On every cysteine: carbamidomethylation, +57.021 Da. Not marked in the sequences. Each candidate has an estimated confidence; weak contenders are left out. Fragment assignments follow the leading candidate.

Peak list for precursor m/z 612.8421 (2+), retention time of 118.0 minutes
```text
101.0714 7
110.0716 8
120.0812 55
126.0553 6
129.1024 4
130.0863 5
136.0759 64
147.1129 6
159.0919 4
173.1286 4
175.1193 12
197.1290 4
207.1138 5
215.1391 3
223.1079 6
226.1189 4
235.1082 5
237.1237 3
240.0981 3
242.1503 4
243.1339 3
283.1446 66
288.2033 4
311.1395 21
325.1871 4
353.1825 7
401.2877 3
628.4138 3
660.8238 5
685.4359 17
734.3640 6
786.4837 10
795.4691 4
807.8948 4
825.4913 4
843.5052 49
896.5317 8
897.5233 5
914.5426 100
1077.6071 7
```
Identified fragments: y1 at 175.1193 | y2 at 288.2033 | y3 at 401.2877 | y5 at 628.4138 | y6 at 685.4359 | y7 at 786.4837 | y8 at 843.5052 | y9 at 914.5426 | y10 at 1077.6071 | b2 at 311.1395 | y8-H2O at 825.4913 | y9-H2O at 896.5317 | y9-NH3 at 897.5233 | a2 at 283.1446 | int(YA-CO) at 207.1138 | int(YA) at 235.1082 | imm(F) at 120.0812 | imm(Y) at 136.0759
Interpretation: FYAGTGNLLLR (very high, 99%)
PTMs: none
Calculated monoisotopic mass: 1223.6663 Da
Precursor error: +2.8 ppm
Explained intensity: 81%
Bonds covered: 9 of 10
Source protein: Coatomer subunit alpha (COPA, P53621)
Protein positions: 457-467
Taxon: Homo sapiens
Observed mass: 1223.670 Da

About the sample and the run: The specimen is from Homo sapiens. Peptides were fragmented with HCD.